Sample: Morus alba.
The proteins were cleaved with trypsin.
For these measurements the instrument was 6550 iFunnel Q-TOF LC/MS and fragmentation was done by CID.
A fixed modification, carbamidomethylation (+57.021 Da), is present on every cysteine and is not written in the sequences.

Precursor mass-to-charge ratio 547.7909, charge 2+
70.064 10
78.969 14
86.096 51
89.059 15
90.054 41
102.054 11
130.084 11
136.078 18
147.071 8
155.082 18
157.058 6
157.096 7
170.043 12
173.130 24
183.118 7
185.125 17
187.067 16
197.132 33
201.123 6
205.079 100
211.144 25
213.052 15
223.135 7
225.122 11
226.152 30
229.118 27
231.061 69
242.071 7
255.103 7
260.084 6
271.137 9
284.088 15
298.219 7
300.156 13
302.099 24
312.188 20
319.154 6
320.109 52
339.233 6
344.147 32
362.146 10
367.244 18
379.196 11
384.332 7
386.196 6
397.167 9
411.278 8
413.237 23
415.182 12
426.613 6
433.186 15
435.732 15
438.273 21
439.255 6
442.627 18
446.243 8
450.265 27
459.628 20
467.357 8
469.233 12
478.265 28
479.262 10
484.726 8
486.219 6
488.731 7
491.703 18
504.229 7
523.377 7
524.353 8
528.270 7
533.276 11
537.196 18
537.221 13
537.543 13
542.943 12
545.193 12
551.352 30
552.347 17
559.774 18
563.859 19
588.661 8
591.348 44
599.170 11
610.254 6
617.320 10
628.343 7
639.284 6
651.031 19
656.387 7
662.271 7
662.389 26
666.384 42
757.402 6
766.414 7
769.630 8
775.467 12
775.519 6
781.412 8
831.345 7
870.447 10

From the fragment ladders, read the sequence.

Neutral precursor mass: 1093.567 Da, from m/z 547.7909 at charge 2+.

y ladder (C-terminus first), start = water + proton (19.018):
y1 90.054: +71.036 = A
y2 205.079: +115.025 = D
y3 320.109: +115.030 = D
y4 433.186: +113.077 = L/I
y5 504.229: +71.043 = A
y6 617.320: +113.091 = L/I
y(n) 870.447: +253.127 = residues not identified by this step
Gap between the last y ion and the whole peptide (MH+): 224.13 = residues not identified by this step

b series, N-terminal residue first, counted from a proton (1.007):
b(n) 225.122: +224.115 = residues not identified by this step
b(n) 379.196: +154.074 = a gap that fits G + P (order open)
b(n) 478.265: +99.069 = V
b(n) 591.348: +113.083 = L/I
b(n) 662.389: +71.041 = A
b(n) 775.467: +113.078 = L/I
Interval from the last b ion to the full peptide (MH+ less H2O): 301.10 = a gap that fits D + W (order open)

Reading, N- to C-terminus: [224.115 Da][154.074 Da]VLALDDA (unresolved stretches are given as masses). L is written for L/I.

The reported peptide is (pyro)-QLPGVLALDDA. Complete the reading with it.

The gap of 224.115 is (pyro)-QL, calculated 224.116.
The gap of 154.074 is PG, calculated 154.074.
Peptide mass: 1093.566 Da (calculated).

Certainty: 0.99
Fragment assignments: 70.064 (Imm-P), 86.096 (Imm-L/I), 90.054 (y1), 197.132 (a2), 205.079 (y2), 225.122 (b2), 300.156 (internal ALD), 302.099 (y3-H2O), 320.109 (y3), 379.196 (b4), 413.237 (internal LALD), 415.182 (y4-H2O), 433.186 (y4), 438.273 (internal PGVLA), 478.265 (b5), 486.219 (y5-H2O), 504.229 (y5), 551.352 (internal PGVLAL), 591.348 (b6), 617.320 (y6), 662.389 (b7), 775.467 (b8), 870.447 (y9)